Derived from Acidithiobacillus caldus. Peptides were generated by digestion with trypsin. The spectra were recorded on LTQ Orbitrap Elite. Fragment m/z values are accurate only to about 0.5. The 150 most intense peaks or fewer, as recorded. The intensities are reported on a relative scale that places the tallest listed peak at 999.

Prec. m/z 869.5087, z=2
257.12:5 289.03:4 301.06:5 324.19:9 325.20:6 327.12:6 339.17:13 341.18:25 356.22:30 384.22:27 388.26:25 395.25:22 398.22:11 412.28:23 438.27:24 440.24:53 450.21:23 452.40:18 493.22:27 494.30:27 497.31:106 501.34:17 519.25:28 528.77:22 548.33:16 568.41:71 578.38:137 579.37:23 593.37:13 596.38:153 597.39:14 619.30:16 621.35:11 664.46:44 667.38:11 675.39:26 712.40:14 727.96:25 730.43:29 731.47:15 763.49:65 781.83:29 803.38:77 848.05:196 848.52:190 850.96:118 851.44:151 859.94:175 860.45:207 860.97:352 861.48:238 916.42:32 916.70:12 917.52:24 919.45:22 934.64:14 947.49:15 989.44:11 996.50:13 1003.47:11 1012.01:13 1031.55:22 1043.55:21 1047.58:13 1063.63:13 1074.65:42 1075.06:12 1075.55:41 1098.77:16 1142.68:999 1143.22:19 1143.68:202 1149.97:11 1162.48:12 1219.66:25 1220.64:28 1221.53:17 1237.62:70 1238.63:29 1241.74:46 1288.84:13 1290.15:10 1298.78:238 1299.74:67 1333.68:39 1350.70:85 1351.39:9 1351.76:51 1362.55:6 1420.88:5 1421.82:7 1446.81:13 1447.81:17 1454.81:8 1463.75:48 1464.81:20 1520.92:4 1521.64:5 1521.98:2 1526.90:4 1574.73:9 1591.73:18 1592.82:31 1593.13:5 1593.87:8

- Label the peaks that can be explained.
  y5+: 519.25
y11+: 1142.68
y12+: 1241.74
y13+: 1298.78
y15++: 727.96
y16++: 763.49
b4+: 341.18
b5+: 440.24
b6+: 497.31
b7+: 596.38
b13+: 1219.66
b7-H2O+: 578.38
b8-H2O+: 675.39
a5+: 412.28
a7+: 568.41
precursor-H2O++: 860.97
precursor-NH3++: 861.48
b7+ 13C: 597.39
y13+ 13C: 1299.74

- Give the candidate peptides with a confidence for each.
  IVAGVGVPQITAISDVAK 99%

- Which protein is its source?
  Inosine-5'-monophosphate dehydrogenase (guaB, A0A1E7YKA4), residues 307 to 324.

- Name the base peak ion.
  The ion at m/z 1142.68 is y11+, corresponding to the last 11 residues (PQITAISDVAK), charge 1+.